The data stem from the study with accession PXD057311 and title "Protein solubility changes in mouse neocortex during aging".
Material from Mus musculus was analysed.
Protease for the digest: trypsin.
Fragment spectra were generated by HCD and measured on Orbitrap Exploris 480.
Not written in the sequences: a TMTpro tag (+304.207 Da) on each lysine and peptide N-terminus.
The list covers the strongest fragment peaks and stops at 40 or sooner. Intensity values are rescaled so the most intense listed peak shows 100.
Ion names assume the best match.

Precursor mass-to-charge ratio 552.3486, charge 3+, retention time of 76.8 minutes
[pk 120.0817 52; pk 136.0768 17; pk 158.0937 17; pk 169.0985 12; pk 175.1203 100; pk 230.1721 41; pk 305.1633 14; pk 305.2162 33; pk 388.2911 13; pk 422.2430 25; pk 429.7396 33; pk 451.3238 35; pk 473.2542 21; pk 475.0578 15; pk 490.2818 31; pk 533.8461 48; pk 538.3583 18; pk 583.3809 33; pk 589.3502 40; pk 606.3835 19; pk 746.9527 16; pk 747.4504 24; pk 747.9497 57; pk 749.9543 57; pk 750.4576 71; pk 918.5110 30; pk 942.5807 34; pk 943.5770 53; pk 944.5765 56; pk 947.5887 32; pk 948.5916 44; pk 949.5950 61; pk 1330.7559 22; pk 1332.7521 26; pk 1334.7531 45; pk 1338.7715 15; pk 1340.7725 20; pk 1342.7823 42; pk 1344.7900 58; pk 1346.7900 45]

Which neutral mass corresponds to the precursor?
1654.024 Da = 3 × (m/z − 1.00728).

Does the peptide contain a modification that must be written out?
Modifications to report: none.

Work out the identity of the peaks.
y(1) 175.1203, immonium F 120.0817, b(4) 2+ 533.8461, y(5) 589.3502, b(5) 2+ 583.3809, intact tag 305.2162, y(4) 490.2818, y(8) 918.5110, y(4)-NH3 473.2542, y(1)-NH3 158.0937, y(2)-NH3 305.1633

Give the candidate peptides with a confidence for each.
KSLEVPAFR
Confidence: 99%